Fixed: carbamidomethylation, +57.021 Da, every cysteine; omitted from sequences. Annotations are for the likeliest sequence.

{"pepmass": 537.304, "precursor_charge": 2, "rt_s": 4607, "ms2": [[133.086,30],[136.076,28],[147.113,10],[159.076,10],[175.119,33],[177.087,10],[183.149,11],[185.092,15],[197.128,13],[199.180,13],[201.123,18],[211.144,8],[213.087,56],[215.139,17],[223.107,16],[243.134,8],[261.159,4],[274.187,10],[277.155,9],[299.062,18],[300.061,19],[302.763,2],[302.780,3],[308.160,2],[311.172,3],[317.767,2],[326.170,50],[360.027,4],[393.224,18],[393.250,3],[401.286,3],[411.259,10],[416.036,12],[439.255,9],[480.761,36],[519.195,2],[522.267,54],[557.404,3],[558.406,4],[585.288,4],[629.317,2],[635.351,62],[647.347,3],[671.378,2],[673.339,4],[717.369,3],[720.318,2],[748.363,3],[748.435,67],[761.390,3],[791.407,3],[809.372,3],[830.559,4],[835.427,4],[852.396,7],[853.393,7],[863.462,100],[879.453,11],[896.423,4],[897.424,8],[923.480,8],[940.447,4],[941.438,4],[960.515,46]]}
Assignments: 175.119 is y1+; 183.149 is a2+; 185.092 is PD-CO internal; 211.144 is b2+; 213.087 is PD internal; 215.139 is IE-CO internal; 243.134 is IE internal; 308.160 is b3-H2O+; 326.170 is b3+; 393.224 is y3+; 411.259 is a4+; 439.255 is b4+; 480.761 is y8++; 522.267 is y4+; 635.351 is y5+; 748.435 is y6+; 863.462 is y7+; 960.515 is y8+
Best candidate: LPDLIEFAR
Conf.: 99%
Modified residues: none
Molecular formula: C50H80N12O14
Monoisotopic mass: 1072.5917 Da
Backbone bonds with an ion: 7 of 8
Neutral mass: 1072.593 Da
Residues whose order the peaks leave open: F7-A8

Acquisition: Digestion protease: trypsin. The instrument used was Q Exactive.